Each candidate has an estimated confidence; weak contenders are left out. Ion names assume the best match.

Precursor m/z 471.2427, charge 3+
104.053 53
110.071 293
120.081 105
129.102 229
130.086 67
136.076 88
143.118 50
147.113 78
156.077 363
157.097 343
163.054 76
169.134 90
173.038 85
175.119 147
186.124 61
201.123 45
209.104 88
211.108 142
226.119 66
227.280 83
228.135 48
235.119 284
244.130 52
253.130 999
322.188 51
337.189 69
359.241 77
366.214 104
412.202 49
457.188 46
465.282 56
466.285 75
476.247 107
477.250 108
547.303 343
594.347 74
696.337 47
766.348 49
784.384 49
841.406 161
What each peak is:
| m/z | ion |
|---|---|
| 175.119 | y1 |
| 359.241 | y3 |
| 547.303 | y5 |
| 209.104 | b2 |
| 322.188 | b3 |
| 766.348 | b8 |
| 104.053 | imm. M |
| 110.071 | imm. H |
Leading candidate: AHINTGDGVGMAIR - 45% / AHINTGDGVGMALR - 45%
I/L variants: identical fragment masses.
Measured neutral mass: 1410.706 Da

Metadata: The proteins had been digested by trypsin. For these spectra the fragmentation method was HCD.